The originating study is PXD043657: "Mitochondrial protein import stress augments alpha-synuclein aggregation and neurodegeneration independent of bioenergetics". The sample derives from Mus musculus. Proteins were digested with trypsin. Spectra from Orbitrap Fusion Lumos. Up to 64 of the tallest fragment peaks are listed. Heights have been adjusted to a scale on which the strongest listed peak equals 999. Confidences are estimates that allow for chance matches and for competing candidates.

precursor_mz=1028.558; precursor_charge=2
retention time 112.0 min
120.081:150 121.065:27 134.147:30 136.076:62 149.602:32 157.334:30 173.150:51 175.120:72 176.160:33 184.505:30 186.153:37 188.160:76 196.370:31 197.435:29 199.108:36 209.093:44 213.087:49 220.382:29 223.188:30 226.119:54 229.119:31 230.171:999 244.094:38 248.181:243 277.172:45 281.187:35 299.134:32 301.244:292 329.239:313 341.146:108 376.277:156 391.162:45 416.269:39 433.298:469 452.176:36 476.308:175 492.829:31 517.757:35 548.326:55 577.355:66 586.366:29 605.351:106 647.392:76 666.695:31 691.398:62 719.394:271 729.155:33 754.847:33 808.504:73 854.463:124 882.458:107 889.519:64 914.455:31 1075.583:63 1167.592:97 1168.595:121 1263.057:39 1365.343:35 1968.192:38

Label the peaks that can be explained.
376.277: y1 | 433.298: y2 | 548.326: y3 | 647.392: y4 | 889.519: y6 | 1075.583: y8 | 329.239: b1 | 476.308: b2 | 605.351: b3 | 719.394: b4 | 882.458: b5 | 1167.592: b8 | 416.269: y2-NH3 | 301.244: a1 | 577.355: a3 | 691.398: a4 | 854.463: a5 | 229.119: internal DI | 244.094: internal EN | 391.162: internal FEN | 120.081: imm F | 136.076: imm Y | 230.171: cleaved tag | 1168.595: b8 isotope

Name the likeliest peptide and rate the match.
[TMT6plex]-VFENYVADIEVDGK[TMT6plex]
Confidence in the match: 99%

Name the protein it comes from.
Transforming protein RhoA (Rhoa, Q9QUI0), residues 38 to 51 (shared; other genes: 2).

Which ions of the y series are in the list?
y1, y2, y3, y4, y6 and y8.

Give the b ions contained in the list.
b1, b2, b3, b4, b5 and b8.

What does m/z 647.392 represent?
The peak at m/z 647.392 is the ion y4, which here means the last 4 residues (VDGK), charge 1+.